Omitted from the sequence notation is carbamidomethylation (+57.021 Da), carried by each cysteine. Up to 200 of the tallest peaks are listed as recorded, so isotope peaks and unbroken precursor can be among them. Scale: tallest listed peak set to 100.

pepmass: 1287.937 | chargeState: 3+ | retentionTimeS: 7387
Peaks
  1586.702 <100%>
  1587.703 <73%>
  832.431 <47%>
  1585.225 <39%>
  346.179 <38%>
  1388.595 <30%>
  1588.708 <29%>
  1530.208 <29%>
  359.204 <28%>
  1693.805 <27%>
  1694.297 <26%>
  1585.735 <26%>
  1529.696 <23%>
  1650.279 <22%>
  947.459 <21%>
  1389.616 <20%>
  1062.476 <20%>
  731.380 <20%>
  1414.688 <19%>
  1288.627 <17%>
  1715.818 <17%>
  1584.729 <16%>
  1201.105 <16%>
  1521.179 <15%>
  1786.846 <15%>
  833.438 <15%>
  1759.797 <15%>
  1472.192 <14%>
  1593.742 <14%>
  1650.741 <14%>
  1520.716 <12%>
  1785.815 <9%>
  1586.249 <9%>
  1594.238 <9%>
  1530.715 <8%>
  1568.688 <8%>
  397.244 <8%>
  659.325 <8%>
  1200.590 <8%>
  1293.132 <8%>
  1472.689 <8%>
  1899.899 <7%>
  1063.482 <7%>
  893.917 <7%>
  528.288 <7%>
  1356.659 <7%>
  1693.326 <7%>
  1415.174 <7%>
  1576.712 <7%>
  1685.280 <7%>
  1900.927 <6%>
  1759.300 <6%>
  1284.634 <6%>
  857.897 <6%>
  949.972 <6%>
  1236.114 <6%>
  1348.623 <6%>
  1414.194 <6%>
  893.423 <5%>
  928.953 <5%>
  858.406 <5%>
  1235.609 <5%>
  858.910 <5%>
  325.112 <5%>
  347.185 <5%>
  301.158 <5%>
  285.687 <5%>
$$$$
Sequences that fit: {"TLMMSLQDDDQNAGTTQIIAKPTPNDDDTPFQPSR": 0.90}
Theoretical neutral mass: 3860.7833 Da | Explained intensity: 60% | Cleavages seen: 14 of 34 | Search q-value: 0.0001 | Neutral mass: 3860.789 Da | Order not shown by the fragments: T1-M3, M4-D9, Q11-N12, A13-I18, P22-T23, P24-D26, P30-Q32, P33-R35
Matched peaks: 346.179 [b3+]; 347.185 [b3+ 13C]; 359.204 [y3+]; 659.325 [b6-H2O+]; 731.380 [y6+]; 832.431 [y7+]; 833.438 [y7+ 13C]; 857.897 [y15++]; 858.406 [y15++ 13C]; 858.910 [y15++ 13C2]; 893.423 [y16++]; 893.917 [y16++ 13C]; 947.459 [y8+]; 949.972 [y17++]; 1062.476 [y9+]; 1063.482 [y9+ 13C]; 1235.609 [y23++]; 1236.114 [y23++ 13C]; 1356.659 [y25++]; 1388.595 [y12+]; 1414.194 [y26++]; 1414.688 [y26++ 13C]; 1520.716 [y28-NH3++]; 1568.688 [y14-H2O+]; 1584.729 [y29-NH3++]; 1585.225 [y29-NH3++ 13C]; 1585.735 [y29-NH3++ 13C2]; 1586.249 [y29-NH3++ 13C3]; 1586.702 [y14+]; 1587.703 [y14+ 13C]; 1588.708 [y14+ 13C2]; 1785.815 [y16+]

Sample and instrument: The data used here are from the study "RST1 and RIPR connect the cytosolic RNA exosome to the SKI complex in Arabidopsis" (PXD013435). The material is from Arabidopsis thaliana. Experimental condition: strain: Col-0; material: flower buds. The peptides come from proteins digested with trypsin. Instrument = Q Exactive.